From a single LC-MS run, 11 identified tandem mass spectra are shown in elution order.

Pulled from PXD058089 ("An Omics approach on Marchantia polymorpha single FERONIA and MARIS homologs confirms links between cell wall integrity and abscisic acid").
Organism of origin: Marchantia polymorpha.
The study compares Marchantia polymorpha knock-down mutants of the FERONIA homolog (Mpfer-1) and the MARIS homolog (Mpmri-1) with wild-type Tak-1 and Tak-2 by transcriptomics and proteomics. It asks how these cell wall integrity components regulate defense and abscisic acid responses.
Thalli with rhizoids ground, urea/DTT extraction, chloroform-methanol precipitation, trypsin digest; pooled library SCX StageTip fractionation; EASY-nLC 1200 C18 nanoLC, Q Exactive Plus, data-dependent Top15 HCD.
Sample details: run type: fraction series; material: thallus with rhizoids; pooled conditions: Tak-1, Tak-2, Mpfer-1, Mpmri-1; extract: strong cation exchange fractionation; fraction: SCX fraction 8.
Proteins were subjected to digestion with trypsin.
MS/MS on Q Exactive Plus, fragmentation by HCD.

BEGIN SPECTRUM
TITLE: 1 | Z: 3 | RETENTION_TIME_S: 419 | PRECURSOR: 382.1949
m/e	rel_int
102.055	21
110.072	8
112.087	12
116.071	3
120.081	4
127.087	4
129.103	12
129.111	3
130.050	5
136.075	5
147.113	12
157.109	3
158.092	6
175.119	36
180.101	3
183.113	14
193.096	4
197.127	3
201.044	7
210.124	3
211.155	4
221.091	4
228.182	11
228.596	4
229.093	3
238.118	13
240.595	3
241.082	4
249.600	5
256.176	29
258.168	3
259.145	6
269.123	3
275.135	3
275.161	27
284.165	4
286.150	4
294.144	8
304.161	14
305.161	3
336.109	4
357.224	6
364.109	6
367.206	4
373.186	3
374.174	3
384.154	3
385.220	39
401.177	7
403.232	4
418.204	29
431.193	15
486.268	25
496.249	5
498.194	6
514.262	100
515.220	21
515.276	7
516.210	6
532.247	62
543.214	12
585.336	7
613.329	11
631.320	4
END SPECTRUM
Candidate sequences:
1. RVEEVNNER - very strong
Measured neutral mass: 1143.563 Da
Identified fragments: 175.12 (y1 +R); 304.16 (y2 +E); 418.20 (y3 +N); 532.25 (y4 +N); 631.32 (y5 +V); 256.18 (b2 +RV); 385.22 (b3 +E); 514.26 (b4 +E); 613.33 (b5 +V); 157.11 (y1-H2O); 158.09 (y1-NH3); 286.15 (y2-H2O); 401.18 (y3-NH3); 515.22 (y4-NH3); 120.08 (b2-NH3++); 367.21 (b3-H2O); 496.25 (b4-H2O); 129.11 (a1); 228.18 (a2); 357.22 (a3); 486.27 (a4); 585.34 (a5); 229.09 (internal-NN); 102.06 (immonium E); 112.09 (immonium R-NH3)

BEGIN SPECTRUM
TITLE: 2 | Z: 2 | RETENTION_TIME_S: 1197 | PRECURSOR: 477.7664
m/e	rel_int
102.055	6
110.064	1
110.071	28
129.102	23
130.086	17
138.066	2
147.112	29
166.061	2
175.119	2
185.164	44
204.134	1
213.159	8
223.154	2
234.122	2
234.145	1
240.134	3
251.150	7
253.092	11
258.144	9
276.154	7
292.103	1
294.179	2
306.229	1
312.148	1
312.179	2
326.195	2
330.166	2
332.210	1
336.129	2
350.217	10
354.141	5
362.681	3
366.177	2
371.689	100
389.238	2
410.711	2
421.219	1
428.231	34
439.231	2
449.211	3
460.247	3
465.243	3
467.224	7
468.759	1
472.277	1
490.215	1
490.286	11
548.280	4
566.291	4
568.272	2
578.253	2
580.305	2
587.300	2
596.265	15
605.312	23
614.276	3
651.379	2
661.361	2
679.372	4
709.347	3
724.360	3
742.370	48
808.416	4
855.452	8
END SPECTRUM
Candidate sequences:
1. VLHDTLEK - very strong
Measured neutral mass: 953.518 Da
Identified fragments: 147.11 (y1 +K); 276.15 (y2 +E); 389.24 (y3 +L); 490.29 (y4 +T); 605.31 (y5 +D); 742.37 (y6 +H); 371.69 (y6++); 855.45 (y7 +L); 428.23 (y7++); 213.16 (b2 +VL); 350.22 (b3 +H); 465.24 (b4 +D); 566.29 (b5 +T); 679.37 (b6 +L); 808.42 (b7 +E); 129.10 (y1-H2O); 130.09 (y1-NH3); 258.14 (y2-H2O); 472.28 (y4-H2O); 587.30 (y5-H2O); 724.36 (y6-H2O); 362.68 (y6-H2O++); 332.21 (b3-H2O); 548.28 (b5-H2O); 661.36 (b6-H2O); 185.16 (a2); 651.38 (a6); 468.76 (parent-H2O++); 223.15 (internal-LH-CO); 251.15 (internal-LH); 253.09 (internal-HD); 330.17 (internal-DTL); 336.13 (internal-HDT-H2O); 354.14 (internal-HDT); 366.18 (internal-LHD); 467.22 (internal-LHDT); 102.06 (immonium E); 110.07 (immonium H)

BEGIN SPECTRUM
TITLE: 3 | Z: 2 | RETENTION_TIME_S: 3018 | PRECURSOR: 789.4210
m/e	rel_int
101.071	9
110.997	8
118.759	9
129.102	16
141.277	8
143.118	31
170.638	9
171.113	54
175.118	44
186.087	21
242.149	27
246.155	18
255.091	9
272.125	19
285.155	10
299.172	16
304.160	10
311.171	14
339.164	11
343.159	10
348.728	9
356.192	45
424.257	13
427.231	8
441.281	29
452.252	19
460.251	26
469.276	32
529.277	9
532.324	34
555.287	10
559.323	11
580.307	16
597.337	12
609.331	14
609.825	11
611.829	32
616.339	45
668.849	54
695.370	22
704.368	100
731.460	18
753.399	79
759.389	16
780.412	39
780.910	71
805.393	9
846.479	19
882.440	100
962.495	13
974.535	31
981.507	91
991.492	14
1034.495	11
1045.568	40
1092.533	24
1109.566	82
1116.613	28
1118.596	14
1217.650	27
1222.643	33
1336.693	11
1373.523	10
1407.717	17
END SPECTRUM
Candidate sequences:
1. AVANLQVEHGVGVER - very strong
Measured neutral mass: 1576.827 Da
Identified fragments: 175.12 (y1 +R); 304.16 (y2 +E); 460.25 (y4 +GV); 559.32 (y5 +V); 616.34 (y6 +G); 753.40 (y7 +H); 882.44 (y8 +E); 981.51 (y9 +V); 1109.57 (y10 +Q); 555.29 (y10++); 1222.64 (y11 +L); 611.83 (y11++); 1336.69 (y12 +N); 668.85 (y12++); 1407.72 (y13 +A); 704.37 (y13++); 171.11 (b2 +AV); 242.15 (b3 +A); 356.19 (b4 +N); 469.28 (b5 +L); 597.34 (b6 +Q); 962.50 (b9 +VEH); 1118.60 (b11 +GV); 1092.53 (y10-NH3); 695.37 (y13-H2O++); 339.16 (b4-NH3); 452.25 (b5-NH3); 580.31 (b6-NH3); 143.12 (a2); 441.28 (a5); 780.41 (parent-H2O++); 780.91 (parent-NH3++); 186.09 (internal-AN); 285.16 (internal-VAN); 299.17 (internal-ANL); 427.23 (internal-ANLQ); 101.07 (immonium Q)

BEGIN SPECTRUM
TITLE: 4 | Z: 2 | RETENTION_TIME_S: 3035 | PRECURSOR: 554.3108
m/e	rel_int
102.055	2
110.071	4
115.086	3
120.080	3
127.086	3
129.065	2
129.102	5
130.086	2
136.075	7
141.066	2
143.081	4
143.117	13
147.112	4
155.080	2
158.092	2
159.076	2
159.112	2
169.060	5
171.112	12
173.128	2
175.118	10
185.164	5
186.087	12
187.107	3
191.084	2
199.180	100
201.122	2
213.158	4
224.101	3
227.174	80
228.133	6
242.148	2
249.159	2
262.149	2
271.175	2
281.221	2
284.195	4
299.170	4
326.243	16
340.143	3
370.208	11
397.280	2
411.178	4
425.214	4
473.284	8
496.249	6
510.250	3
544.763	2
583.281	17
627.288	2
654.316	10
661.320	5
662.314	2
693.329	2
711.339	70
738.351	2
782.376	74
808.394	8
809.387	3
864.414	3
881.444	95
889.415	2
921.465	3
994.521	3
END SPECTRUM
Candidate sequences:
1. LIVAGASAYSR - very strong
Measured neutral mass: 1106.607 Da
Identified fragments: 175.12 (y1 +R); 262.15 (y2 +S); 425.21 (y3 +Y); 496.25 (y4 +A); 583.28 (y5 +S); 654.32 (y6 +A); 711.34 (y7 +G); 782.38 (y8 +A); 881.44 (y9 +V); 994.52 (y10 +I); 227.17 (b2 +LI); 326.24 (b3 +V); 397.28 (b4 +A); 158.09 (y1-NH3); 693.33 (y7-H2O); 864.41 (y9-NH3); 199.18 (a2); 129.07 (internal-AG); 141.07 (internal-AS-H2O); 143.12 (internal-VA-CO); 159.08 (internal-AS); 171.11 (internal-VA); 185.16 (internal-IV-CO); 213.16 (internal-IV); 228.13 (internal-VAG); 284.20 (internal-IVA); 299.17 (internal-VAGA); 136.08 (immonium Y)

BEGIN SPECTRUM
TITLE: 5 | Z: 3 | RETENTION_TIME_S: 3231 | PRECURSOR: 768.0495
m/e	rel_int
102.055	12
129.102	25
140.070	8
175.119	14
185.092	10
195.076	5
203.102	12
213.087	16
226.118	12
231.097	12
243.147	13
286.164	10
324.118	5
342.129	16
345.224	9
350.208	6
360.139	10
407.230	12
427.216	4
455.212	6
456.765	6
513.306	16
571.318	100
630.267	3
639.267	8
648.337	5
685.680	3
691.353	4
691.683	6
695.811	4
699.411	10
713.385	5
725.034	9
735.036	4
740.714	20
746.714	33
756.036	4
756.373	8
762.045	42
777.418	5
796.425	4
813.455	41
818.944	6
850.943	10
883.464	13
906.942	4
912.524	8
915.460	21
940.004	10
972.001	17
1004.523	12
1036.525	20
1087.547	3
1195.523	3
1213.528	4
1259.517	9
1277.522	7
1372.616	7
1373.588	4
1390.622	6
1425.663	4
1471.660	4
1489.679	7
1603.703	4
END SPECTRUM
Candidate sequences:
1. ETELEM[Oxidation]QREDLVNKPEAVR - very strong
Measured neutral mass: 2301.127 Da
Identified fragments: 175.12 (y1 +R); 345.22 (y3 +AV); 571.32 (y5 +PE); 286.16 (y5++); 699.41 (y6 +K); 350.21 (y6++); 813.46 (y7 +N); 407.23 (y7++); 912.52 (y8 +V); 456.77 (y8++); 513.31 (y9++ +L); 713.39 (y12++ +RED); 777.42 (y13++ +Q); 850.94 (y14++ +M[Oxidation]); 915.46 (y15++ +E); 972.00 (y16++ +L); 648.34 (y16+++); 1036.53 (y17++ +E); 691.35 (y17+++); 725.03 (y18+++ +T); 231.10 (b2 +ET); 360.14 (b3 +E); 1277.52 (b10); 639.27 (b10++); 1390.62 (b11 +L); 695.81 (b11++); 1489.68 (b12 +V); 796.43 (y7-NH3); 818.94 (y14-CH4SO++); 883.46 (y15-CH4SO++); 906.94 (y15-NH3++); 940.00 (y16-CH4SO++); 1004.52 (y17-CH4SO++); 213.09 (b2-H2O); 342.13 (b3-H2O); 455.21 (b4-H2O); 1213.53 (b10-CH4SO); 1259.52 (b10-H2O); 630.27 (b10-H2O++); 1373.59 (b11-NH3); 1471.66 (b12-H2O); 102.06 (a1); 203.10 (a2); 746.71 (parent-CH4SO+++); 762.05 (parent-H2O+++); 243.15 (internal-NK); 691.68 (y17+++ M+1)

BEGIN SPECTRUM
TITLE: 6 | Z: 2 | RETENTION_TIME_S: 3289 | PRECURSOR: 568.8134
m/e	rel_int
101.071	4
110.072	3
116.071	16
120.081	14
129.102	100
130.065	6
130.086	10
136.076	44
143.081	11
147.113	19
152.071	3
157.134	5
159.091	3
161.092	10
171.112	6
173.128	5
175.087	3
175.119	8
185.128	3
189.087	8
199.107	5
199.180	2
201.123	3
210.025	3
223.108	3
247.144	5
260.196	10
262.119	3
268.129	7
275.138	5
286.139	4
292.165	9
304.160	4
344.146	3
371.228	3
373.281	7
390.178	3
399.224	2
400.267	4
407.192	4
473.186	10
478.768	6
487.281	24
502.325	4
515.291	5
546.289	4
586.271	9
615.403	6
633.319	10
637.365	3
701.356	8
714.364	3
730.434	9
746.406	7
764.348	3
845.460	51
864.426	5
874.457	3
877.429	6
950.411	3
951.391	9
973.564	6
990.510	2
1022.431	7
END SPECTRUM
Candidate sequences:
1. YKDDIELLK - very strong
Measured neutral mass: 1135.612 Da
Identified fragments: 147.11 (y1 +K); 260.20 (y2 +L); 373.28 (y3 +L); 502.33 (y4 +E); 615.40 (y5 +I); 730.43 (y6 +D); 845.46 (y7 +D); 973.56 (y8 +K); 487.28 (y8++); 292.17 (b2 +YK); 407.19 (b3 +D); 764.35 (b6 +DIE); 877.43 (b7 +L); 990.51 (b8 +L); 129.10 (y1-H2O); 130.09 (y1-NH3); 478.77 (y8-NH3++); 275.14 (b2-NH3); 344.15 (internal-DDI); 473.19 (internal-DDIE); 136.08 (immonium Y)

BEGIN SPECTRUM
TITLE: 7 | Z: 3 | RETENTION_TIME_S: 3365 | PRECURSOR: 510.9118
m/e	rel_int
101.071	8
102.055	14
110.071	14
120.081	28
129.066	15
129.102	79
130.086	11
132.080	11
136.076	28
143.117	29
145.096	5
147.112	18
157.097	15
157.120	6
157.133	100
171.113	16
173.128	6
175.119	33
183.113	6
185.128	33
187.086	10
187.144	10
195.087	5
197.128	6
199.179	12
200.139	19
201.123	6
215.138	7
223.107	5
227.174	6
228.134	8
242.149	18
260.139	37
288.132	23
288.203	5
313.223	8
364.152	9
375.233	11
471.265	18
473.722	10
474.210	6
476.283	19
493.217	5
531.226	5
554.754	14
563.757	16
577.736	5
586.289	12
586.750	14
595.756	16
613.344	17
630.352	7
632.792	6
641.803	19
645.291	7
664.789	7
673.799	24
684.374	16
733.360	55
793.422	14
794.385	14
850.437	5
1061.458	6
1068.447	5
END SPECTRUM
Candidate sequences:
1. ALGVEDDM[Oxidation]AHTSIR - very strong
Measured neutral mass: 1529.714 Da
Identified fragments: 175.12 (y1 +R); 288.20 (y2 +I); 375.23 (y3 +S); 476.28 (y4 +T); 613.34 (y5 +H); 684.37 (y6 +A); 473.72 (y8++ +DM[Oxidation]); 1061.46 (y9 +D); 595.76 (y10++ +E); 645.29 (y11++ +V); 673.80 (y12++ +G); 185.13 (b2 +AL); 242.15 (b3 +G); 563.76 (y10-CH4SO++); 586.75 (y10-H2O++); 641.80 (y12-CH4SO++); 664.79 (y12-H2O++); 157.13 (a2); 102.06 (immonium E); 110.07 (immonium H)

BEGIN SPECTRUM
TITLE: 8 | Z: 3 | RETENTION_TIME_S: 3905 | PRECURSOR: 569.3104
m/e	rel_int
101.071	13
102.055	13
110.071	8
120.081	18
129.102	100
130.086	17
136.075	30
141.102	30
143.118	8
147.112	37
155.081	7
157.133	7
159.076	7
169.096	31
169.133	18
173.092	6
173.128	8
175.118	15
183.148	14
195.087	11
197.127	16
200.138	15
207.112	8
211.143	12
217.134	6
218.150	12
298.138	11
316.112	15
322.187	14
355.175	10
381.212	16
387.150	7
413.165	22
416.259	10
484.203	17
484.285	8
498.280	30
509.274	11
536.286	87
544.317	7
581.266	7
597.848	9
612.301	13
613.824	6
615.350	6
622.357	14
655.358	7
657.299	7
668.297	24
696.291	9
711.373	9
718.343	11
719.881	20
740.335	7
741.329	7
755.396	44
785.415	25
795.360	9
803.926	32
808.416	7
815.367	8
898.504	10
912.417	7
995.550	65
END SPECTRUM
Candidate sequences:
1. VPAEDAKPLYLQYAK - very strong
Measured neutral mass: 1704.909 Da
Identified fragments: 147.11 (y1 +K); 218.15 (y2 +A); 381.21 (y3 +Y); 509.27 (y4 +Q); 622.36 (y5 +L); 785.42 (y6 +Y); 898.50 (y7 +L); 995.55 (y8 +P); 498.28 (y8++); 597.85 (y10++ +AK); 655.36 (y11++ +D); 719.88 (y12++ +E); 755.40 (y13++ +A); 803.93 (y14++ +P); 536.29 (y14+++); 197.13 (b2 +VP); 711.37 (b7); 808.42 (b8 +P); 129.10 (y1-H2O); 130.09 (y1-NH3); 200.14 (y2-H2O); 169.13 (a2); 298.14 (internal-PAE); 316.11 (internal-AED); 387.15 (internal-AEDA); 413.17 (internal-PAED); 484.20 (internal-PAEDA); 612.30 (internal-PAEDAK); 615.35 (internal-PLYLQ); 101.07 (immonium Q); 102.06 (immonium E); 136.08 (immonium Y)

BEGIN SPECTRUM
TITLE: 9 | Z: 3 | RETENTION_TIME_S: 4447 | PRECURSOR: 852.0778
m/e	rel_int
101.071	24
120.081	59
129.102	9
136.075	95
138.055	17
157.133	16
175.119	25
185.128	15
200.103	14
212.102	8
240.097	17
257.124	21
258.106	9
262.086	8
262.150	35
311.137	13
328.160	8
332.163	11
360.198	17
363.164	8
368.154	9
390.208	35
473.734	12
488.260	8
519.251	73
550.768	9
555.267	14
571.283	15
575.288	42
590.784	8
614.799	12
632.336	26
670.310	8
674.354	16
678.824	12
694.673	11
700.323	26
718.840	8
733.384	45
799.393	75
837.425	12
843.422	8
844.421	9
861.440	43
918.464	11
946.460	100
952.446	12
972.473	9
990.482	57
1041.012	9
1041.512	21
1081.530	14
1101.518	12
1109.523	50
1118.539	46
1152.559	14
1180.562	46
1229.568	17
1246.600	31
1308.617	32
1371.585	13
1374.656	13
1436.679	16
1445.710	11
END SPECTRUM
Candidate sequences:
1. RLADDEVFYAQQQEQTIEQSR - very strong
Measured neutral mass: 2553.212 Da
Identified fragments: 175.12 (y1 +R); 262.15 (y2 +S); 390.21 (y3 +Q); 519.25 (y4 +E); 632.34 (y5 +I); 733.38 (y6 +T); 861.44 (y7 +Q); 990.48 (y8 +E); 1118.54 (y9 +Q); 1246.60 (y10 +Q); 1374.66 (y11 +Q); 571.28 (b5); 700.32 (b6 +E); 799.39 (b7 +V); 946.46 (b8 +F); 473.73 (b8++); 1109.52 (b9 +Y); 555.27 (b9++); 1180.56 (b10 +A); 590.78 (b10++); 1308.62 (b11 +Q); 1436.68 (b12 +Q); 718.84 (b12++); 843.42 (y7-H2O); 844.42 (y7-NH3); 972.47 (y8-H2O); 1101.52 (y9-NH3); 550.77 (y9-H2O++); 1229.57 (y10-NH3); 614.80 (y10-H2O++); 678.82 (y11-H2O++); 918.46 (a8); 1081.53 (a9); 1152.56 (a10); 157.13 (internal-LA-CO); 185.13 (internal-LA); 200.10 (internal-AQ); 240.10 (internal-QE-H2O); 257.12 (internal-QQ); 258.11 (internal-QE); 311.14 (internal-FY); 328.16 (internal-AQQ); 363.16 (internal-YAQ); 101.07 (immonium Q); 120.08 (immonium F); 136.08 (immonium Y)

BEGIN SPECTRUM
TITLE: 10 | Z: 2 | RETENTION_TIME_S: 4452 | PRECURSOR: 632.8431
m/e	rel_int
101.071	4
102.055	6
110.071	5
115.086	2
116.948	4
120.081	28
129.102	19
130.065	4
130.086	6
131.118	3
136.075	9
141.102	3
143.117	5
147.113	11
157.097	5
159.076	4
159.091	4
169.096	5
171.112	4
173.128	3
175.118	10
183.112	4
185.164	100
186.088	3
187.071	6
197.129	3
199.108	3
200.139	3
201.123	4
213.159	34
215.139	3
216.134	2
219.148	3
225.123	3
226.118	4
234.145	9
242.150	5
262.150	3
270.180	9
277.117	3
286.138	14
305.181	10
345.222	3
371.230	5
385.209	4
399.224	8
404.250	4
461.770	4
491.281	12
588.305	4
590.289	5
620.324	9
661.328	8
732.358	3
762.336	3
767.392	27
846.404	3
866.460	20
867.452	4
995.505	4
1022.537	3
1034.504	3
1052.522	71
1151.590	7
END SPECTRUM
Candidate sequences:
1. LVGEVFESVASK - very strong
Measured neutral mass: 1263.672 Da
Identified fragments: 147.11 (y1 +K); 234.15 (y2 +S); 305.18 (y3 +A); 404.25 (y4 +V); 491.28 (y5 +S); 620.32 (y6 +E); 767.39 (y7 +F); 866.46 (y8 +V); 995.51 (y9 +E); 1052.52 (y10 +G); 1151.59 (y11 +V); 213.16 (b2 +LV); 270.18 (b3 +G); 399.22 (b4 +E); 129.10 (y1-H2O); 130.09 (y1-NH3); 216.13 (y2-H2O); 1034.50 (y10-H2O); 185.16 (a2); 371.23 (a4); 143.12 (internal-VA-CO); 157.10 (internal-VG); 159.08 (internal-AS); 171.11 (internal-VA); 187.07 (internal-GE); 277.12 (internal-FE); 286.14 (internal-VGE); 385.21 (internal-VGEV); 102.06 (immonium E); 120.08 (immonium F)

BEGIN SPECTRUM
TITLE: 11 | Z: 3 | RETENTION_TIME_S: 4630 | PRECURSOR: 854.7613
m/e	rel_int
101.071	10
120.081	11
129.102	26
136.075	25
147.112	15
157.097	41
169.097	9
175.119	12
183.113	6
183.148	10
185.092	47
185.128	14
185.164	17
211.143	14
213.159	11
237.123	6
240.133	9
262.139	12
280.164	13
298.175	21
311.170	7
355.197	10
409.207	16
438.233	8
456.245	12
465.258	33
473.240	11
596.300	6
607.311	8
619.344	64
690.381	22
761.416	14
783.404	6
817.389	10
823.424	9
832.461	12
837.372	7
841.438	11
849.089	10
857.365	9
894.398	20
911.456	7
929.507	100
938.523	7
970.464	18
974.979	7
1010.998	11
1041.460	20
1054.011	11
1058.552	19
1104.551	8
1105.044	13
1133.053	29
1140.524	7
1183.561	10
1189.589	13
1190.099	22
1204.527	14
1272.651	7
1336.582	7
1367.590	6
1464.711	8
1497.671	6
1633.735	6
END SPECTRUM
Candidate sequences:
1. SPLGTSAQVEKDYQEPAAAPLFDK - very strong
Measured neutral mass: 2561.262 Da
Identified fragments: 147.11 (y1 +K); 262.14 (y2 +D); 409.21 (y3 +F); 619.34 (y5 +PL); 690.38 (y6 +A); 761.42 (y7 +A); 832.46 (y8 +A); 929.51 (y9 +P); 465.26 (y9++); 1058.55 (y10 +E); 974.98 (y17++); 1054.01 (y19++ +SA); 1104.55 (y20++ +T); 1133.05 (y21++ +G); 1189.59 (y22++ +L); 185.09 (b2 +SP); 298.18 (b3 +L); 355.20 (b4 +G); 456.25 (b5 +T); 841.44 (b9); 607.31 (b12++ +EKD); 817.39 (b15++ +YQE); 129.10 (y1-H2O); 280.16 (b3-H2O); 438.23 (b5-H2O); 596.30 (b7-H2O); 823.42 (b9-H2O); 157.10 (a2); 849.09 (parent-NH3+++); 169.10 (internal-PA); 183.15 (internal-PL-CO); 211.14 (internal-PL); 240.13 (internal-PAA); 311.17 (internal-PAAA); 473.24 (internal-PLFD); 101.07 (immonium Q); 120.08 (immonium F); 136.08 (immonium Y); 1105.04 (y20++ M+1); 1190.10 (y22++ M+1)